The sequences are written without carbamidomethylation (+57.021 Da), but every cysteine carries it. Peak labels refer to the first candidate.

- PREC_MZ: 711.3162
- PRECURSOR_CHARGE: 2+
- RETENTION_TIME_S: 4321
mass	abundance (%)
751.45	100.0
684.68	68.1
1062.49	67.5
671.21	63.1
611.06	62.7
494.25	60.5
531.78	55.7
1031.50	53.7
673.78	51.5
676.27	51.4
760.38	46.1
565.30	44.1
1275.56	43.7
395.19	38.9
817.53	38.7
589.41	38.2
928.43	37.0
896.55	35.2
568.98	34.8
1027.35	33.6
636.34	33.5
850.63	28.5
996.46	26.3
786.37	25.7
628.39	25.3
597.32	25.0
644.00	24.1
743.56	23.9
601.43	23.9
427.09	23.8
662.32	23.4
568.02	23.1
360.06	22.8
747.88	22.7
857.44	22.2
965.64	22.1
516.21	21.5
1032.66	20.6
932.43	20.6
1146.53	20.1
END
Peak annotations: 662.32 -> y6, 568.98 -> y10^2, 597.32 -> y11^2 +G, 760.38 -> b7, 817.53 -> b8 +G, 932.43 -> b9 +D, 1031.50 -> b10 +V, 516.21 -> b10^2, 1146.53 -> b11 +D, 1275.56 -> b12 +E, 1032.66 -> b10 iso1
Sequence: DLGRNGFGDVDEQ - 99%
Modifications: none
Elemental formula: C58H88N18O24
Calculated mass: 1420.6219 Da
Precursor mass error: -2.8 ppm
Share of listed intensity explained: 23%
Backbone bonds with an ion: 8 of 12
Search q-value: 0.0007
Protein match: Uncharacterized protein C63.14 (SPCC63.14, Q9Y7U0)
Residues: 861-873

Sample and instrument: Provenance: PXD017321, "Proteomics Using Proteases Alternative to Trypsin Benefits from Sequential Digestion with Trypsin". Source species: Schizosaccharomyces pombe OY26. Peptides were fragmented with CID and the spectra were recorded on LTQ Orbitrap Elite. The fragment scans are low resolution (about ±0.5 m/z).